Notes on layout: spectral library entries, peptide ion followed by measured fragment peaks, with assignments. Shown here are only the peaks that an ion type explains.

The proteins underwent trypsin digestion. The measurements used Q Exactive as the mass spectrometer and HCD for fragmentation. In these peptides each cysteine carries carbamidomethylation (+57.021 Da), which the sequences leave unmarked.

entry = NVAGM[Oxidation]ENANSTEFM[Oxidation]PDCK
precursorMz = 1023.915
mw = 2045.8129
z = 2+
(186.123 34) = a2;(205.063 5) = internal GM[Oxidation];(213.086 3) = internal PD
(214.118 34) = b2;(268.128 5) = b3-NH3;(276.101 8) = internal AGM[Oxidation]
(285.155 14) = b3;(307.142 45) = y2;(334.104 3) = internal GM[Oxidation]E
(342.177 8) = b4;(373.117 10) = internal PDC;(391.128 6) = internal M[Oxidation]EN
(405.142 4) = y3-NH3;(422.168 6) = y3;(501.209 10) = y4-H2O
(519.223 100) = y4;(602.257 11) = y5-CH4SO;(618.259 4) = b6
(666.254 14) = y5;(749.327 6) = y6-CH4SO;(803.335 4) = b8
(813.322 15) = y6;(942.361 9) = y7;(979.414 5) = y8-CH4SO
(1043.413 10) = y8;(1066.446 6) = y9-CH4SO;(1130.438 11) = y9
(1180.486 9) = y10-CH4SO;(1244.483 11) = y10;(1251.527 5) = y11-CH4SO
(1315.506 6) = y11;(1365.562 4) = y12-CH4SO;(1429.551 5) = y12
END
Probability: 99%

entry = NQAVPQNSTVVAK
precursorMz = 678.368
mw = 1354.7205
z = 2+
(129.102 3) = y1-H2O;(147.112 3) = y1;(218.149 5) = y2
(226.082 22) = b2-NH3;(226.118 7) = internal PQ;(243.108 100) = b2
(286.150 2) = a3;(296.134 4) = b3-H2O;(297.119 19) = b3-NH3
(314.145 95) = b3;(317.217 2) = y3;(340.160 8) = internal PQN
(385.216 4) = a4;(396.186 3) = b4-NH3;(413.214 8) = b4
(416.287 3) = y4;(427.193 7) = internal PQNS;(472.264 7) = y9++
(517.333 3) = y5;(528.239 4) = internal PQNST;(604.363 3) = y6
(627.307 9) = internal PQNSTV;(718.411 7) = y7;(846.477 2) = y8
(925.510 3) = y9-H2O;(926.494 4) = y9-NH3;(943.519 79) = y9
(1042.588 8) = y10;(1113.628 8) = y11
END
Probability: 99%

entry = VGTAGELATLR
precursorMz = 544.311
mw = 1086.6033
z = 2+
(112.087 6) = Imm-R-NH3;(129.102 23) = a2;(145.097 15) = internal TA-CO
(157.097 19) = b2;(158.093 8) = y1-NH3;(159.076 8) = internal GT
(173.092 11) = internal TA;(175.119 46) = y1;(187.070 10) = internal GE
(187.144 7) = internal TL-CO;(215.138 7) = internal TL;(240.134 20) = b3-H2O
(258.144 16) = b3;(288.203 17) = y2;(300.156 21) = internal GEL
(311.170 7) = b4-H2O;(389.251 12) = y3;(457.258 10) = y9-H2O++
(460.288 27) = y4;(485.767 17) = y10-H2O++;(573.371 41) = y5
(702.415 22) = y6;(759.435 100) = y7;(830.471 42) = y8
(931.520 10) = y9;(988.541 32) = y10
END
Probability: 99%